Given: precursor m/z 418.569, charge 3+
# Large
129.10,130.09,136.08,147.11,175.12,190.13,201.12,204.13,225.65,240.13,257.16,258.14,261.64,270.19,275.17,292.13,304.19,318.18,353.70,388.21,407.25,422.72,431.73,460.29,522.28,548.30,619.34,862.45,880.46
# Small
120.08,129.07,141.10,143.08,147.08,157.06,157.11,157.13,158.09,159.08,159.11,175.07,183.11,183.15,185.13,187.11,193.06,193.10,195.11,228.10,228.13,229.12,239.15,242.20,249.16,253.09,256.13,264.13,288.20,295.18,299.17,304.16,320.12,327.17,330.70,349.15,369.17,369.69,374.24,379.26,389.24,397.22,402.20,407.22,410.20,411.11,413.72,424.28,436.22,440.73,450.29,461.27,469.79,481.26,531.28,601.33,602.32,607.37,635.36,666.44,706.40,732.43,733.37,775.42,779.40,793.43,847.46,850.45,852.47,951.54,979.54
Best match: RLHDLASSVQK (0.99)
Formula: C53H92N18O17
Calculated monoisotopic mass: 1252.6888 Da
Explained intensity: 70%
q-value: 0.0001
Order taken from the database: R1-L2
Labelled peaks: 129.10 y1-H2O, 130.09 y1-NH3, 147.08 internal SS-CO, 147.11 y1, 157.06 internal SS-H2O, 157.13 internal LA-CO, 159.08 internal AS, 159.11 internal SV-CO, 175.07 internal SS, 185.13 internal LA, 187.11 internal SV, 201.12 internal DL-CO, 204.13 b3²⁺, 228.13 internal VQ, 229.12 internal DL, 242.20 a2, 253.09 internal HD, 257.16 y2-H2O, 258.14 y2-NH3, 261.64 b4²⁺, 270.19 b2, 275.17 y2, 318.18 b5²⁺, 353.70 b6²⁺, 374.24 y3, 379.26 a3, 388.21 b7-H2O²⁺, 389.24 b3-H2O, 397.22 b7²⁺, 402.20 internal SSVQ, 407.25 b3, 431.73 b8-H2O²⁺, 440.73 b8²⁺, 461.27 y4, 481.26 b9-H2O²⁺, 522.28 b4, 531.28 y5-NH3, 548.30 y5, 601.33 y6-H2O, 602.32 y6-NH3, 607.37 a5, 619.34 y6, 635.36 b5, 706.40 b6, 732.43 y7, 775.42 b7-H2O, 793.43 b7, 847.46 y8, 852.47 a8, 862.45 b8-H2O, 880.46 b8, 951.54 a9, 979.54 b9

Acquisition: Origin (species): Marchantia polymorpha. Peptides were produced with trypsin as the protease. Acquired on Orbitrap Exploris 480 with HCD.